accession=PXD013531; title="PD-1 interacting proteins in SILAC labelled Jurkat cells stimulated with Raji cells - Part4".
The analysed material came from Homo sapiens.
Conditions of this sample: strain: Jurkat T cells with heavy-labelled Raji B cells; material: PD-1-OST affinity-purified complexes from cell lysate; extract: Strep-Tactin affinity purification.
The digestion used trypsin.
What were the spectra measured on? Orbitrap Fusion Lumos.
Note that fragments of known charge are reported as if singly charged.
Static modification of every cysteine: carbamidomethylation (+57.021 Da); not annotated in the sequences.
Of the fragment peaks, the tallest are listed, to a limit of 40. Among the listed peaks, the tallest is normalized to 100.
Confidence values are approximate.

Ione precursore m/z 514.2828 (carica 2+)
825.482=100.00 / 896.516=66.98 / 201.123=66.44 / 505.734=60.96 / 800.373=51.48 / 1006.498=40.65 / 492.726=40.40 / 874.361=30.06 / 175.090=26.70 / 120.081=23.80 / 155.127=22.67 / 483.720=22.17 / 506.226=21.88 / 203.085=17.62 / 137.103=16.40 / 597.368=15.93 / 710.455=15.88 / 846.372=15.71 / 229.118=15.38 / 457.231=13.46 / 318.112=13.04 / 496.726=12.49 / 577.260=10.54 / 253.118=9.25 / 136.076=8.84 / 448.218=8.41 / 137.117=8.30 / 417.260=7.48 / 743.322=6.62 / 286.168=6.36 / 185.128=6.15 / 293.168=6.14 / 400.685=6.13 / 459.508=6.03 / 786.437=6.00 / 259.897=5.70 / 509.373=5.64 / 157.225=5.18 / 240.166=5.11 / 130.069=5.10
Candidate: MADLSELLK(+8)
Estimated confidence: almost certain
PTMs: a heavy SILAC label on K9; Calculated mass: 1026.5511 Da; Explained intensity: 34%; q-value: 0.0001; From protein: Heme oxygenase 2 (HMOX2, P30519); Protein positions: 30-38; Order not fixed by the main ion series: S5-L8
Explained peaks: 155.127 y1 | 597.368 y5 | 710.455 y6 | 825.482 y7 | 896.516 y8 | 203.085 b2 | 318.112 b3 | 137.117 y1-H2O | 175.090 a2